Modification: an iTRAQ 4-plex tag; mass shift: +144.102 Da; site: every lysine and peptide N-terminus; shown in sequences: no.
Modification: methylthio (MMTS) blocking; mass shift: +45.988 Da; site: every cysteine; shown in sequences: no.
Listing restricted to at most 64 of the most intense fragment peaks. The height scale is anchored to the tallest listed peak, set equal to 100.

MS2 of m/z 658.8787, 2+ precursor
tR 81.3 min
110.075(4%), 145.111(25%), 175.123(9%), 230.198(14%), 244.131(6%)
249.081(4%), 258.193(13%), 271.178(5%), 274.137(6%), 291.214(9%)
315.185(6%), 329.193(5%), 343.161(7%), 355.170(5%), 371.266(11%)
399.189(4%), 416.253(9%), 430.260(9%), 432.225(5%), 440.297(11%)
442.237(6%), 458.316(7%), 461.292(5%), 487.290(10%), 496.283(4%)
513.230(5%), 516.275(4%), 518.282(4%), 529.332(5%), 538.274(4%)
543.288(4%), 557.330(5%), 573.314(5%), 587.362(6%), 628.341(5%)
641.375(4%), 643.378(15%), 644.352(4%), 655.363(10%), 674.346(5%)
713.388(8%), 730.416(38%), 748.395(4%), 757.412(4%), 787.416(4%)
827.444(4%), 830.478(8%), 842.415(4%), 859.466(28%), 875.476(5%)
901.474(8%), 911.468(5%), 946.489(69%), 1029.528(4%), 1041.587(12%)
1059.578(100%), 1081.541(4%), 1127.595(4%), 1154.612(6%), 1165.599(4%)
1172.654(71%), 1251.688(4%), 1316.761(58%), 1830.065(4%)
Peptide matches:
  ILSESGVAAGIR | secure
Chemical formula: C54[13C]3H101N16[15N]O18
Mass error: -11.6 ppm
Share of listed intensity explained: 58%
Protein's organism: Acidithiobacillus ferrooxidans
Observed mass: 1315.743 Da
Order taken from the database: G6-V7, A8-R12
Peak identities: 145.111 = cleaved tag | 230.198 = a1+ | 244.131 = int. SGV | 258.193 = b1+ | 271.178 = y2-NH3+ | 440.297 = b3-H2O+ | 458.316 = b3+ | 487.290 = y5+ | 587.362 = b4+ | 643.378 = y7+ | 713.388 = b6-H2O+ | 730.416 = y8+ | 830.478 = b7+ | 859.466 = y9+ | 946.489 = y10+ | 1041.587 = y11-H2O+ | 1059.578 = y11+ | 1316.761 = precursor+

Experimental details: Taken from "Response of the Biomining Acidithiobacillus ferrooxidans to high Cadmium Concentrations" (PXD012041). Sample organism: Acidithiobacillus ferrooxidans ATCC 53993. The sample: strain: ATCC 53993; material: cells; itraq mix: control (114), adapted to 100 mM CdSO4 (115), 60 min shock in 75 mM CdSO4 (116). Peptides were produced with trypsin as the protease. MS used: TripleTOF 5600.